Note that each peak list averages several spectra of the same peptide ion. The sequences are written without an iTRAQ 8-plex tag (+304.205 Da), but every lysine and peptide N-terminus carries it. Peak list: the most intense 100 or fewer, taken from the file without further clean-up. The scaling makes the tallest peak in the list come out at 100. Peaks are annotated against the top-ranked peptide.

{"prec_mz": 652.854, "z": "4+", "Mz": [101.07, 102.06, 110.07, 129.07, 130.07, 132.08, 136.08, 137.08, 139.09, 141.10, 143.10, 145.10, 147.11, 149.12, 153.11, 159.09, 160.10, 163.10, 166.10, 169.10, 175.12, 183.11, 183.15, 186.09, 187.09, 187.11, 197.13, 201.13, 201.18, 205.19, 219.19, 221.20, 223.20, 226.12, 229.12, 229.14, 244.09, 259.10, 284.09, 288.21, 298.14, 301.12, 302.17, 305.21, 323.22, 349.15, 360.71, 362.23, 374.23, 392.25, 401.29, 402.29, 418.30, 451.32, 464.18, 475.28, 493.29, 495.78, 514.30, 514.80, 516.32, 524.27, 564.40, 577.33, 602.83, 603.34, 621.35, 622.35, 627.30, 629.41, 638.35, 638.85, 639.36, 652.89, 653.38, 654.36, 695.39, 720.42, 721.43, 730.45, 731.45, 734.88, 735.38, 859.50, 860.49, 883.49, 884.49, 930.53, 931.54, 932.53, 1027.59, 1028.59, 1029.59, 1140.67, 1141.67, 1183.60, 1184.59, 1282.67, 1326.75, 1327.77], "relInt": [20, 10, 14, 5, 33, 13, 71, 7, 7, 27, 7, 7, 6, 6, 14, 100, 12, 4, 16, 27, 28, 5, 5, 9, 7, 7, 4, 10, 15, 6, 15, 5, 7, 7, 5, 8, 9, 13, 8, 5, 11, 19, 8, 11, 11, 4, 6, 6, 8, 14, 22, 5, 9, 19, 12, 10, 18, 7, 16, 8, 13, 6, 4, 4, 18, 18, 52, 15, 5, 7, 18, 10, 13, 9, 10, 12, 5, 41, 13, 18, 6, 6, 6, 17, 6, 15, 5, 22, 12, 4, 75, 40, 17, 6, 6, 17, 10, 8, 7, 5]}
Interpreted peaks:
- 175.12: y1
- 288.21: y2
- 401.29: y3
- 516.32: y4
- 629.41: y5
- 730.45: y6
- 859.50: y7
- 930.53: y8
- 1027.59: y9
- 514.30: y9++
- 1140.67: y10
- 1326.75: y11
- 392.25: b1
- 621.35: b3
- 720.42: b4
- 883.49: b5
- 1183.60: b8
- 1282.67: b9
- 475.28: b2-H2O
- 141.10: internal-PA-CO
- 169.10: internal-PA
- 186.09: internal-GQ
- 201.13: internal-LD-CO
- 229.12: internal-LD
- 244.09: internal-QD
- 298.14: internal-PAE
- 301.12: internal-GQD
- 349.15: internal-YGQ
- 464.18: internal-YGQD
- 627.30: internal-PAETLD
- 101.07: imm. Q
- 102.06: imm. E
- 136.08: imm. Y
- 159.09: imm. W
- 305.21: cleaved tag
- 137.08: imm. Y iso1
- 160.10: imm. W iso1
- 402.29: y3 iso1
- 514.80: y9++ iso1
- 622.35: b3 iso1
- 721.43: b4 iso1
- 731.45: y6 iso1
- 860.49: y7 iso1
- 884.49: b5 iso1
- 931.54: y8 iso1
- 1028.59: y9 iso1
- 1029.59: y9 iso2
- 1141.67: y10 iso1
- 1184.59: b8 iso1
- 1327.77: y11 iso1
Likeliest peptide: STQVYGQDVWLPAETLDLIR
Chance of being right: 99%
Alternatives: n/a
Calculated monoisotopic mass: 2607.3851 Da; Share of listed intensity explained: 66%; Bond coverage: 16 of 19; Protein match: Isocitrate dehydrogenase [NADP] (icd, P08200); Protein's organism: Escherichia coli

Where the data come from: This sample is of Escherichia coli origin. Fragmentation = HCD.